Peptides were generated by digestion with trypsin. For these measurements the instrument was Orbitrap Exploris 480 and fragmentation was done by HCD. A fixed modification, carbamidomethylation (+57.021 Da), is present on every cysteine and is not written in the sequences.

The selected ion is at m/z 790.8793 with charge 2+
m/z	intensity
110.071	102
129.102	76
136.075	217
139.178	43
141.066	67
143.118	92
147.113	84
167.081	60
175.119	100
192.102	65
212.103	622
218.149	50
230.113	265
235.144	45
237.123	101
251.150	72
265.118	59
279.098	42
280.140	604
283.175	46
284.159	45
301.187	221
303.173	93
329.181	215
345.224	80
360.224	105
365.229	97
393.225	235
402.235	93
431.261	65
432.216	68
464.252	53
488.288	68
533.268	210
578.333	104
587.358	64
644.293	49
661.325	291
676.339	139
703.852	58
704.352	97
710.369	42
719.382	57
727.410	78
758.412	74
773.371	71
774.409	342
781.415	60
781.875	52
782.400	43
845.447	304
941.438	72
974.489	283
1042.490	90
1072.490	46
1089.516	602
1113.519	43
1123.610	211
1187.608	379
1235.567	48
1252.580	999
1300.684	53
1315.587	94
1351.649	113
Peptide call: GTAVYDEALQTEQR (very strong)
PTMs: none; Formula: C66H105N19O26; Precursor mass error: -2.4 ppm; Bonds covered: 10 of 13; Organism: Bacteroides intestinalis; Residues the ladder does not order: G1-A3, E12-Q13
Fragment annotation: 136.075 [imm Y], 141.066 [b(2)-H2O], 175.119 [y(1)], 212.103 [b(3)-H2O], 230.113 [b(3)], 279.098 [internal-YD], 301.187 [a(4)], 329.181 [b(4)], 432.216 [y(3)], 533.268 [y(4)], 644.293 [y(5)-NH3], 661.325 [y(5)], 774.409 [y(6)], 781.875 [parent-H2O²⁺], 845.447 [y(7)], 974.489 [y(8)], 1072.490 [y(9)-NH3], 1089.516 [y(9)], 1252.580 [y(10)], 1351.649 [y(11)]
Looks chimeric with: YTSDATCASTFEVK (2+), giving 147.113 [y(1)], 265.118 [b(2)], 710.369 [y(6)], 941.438 [y(8)], 1042.490 [y(9)], 1113.519 [y(10)], 1315.587 [y(12)]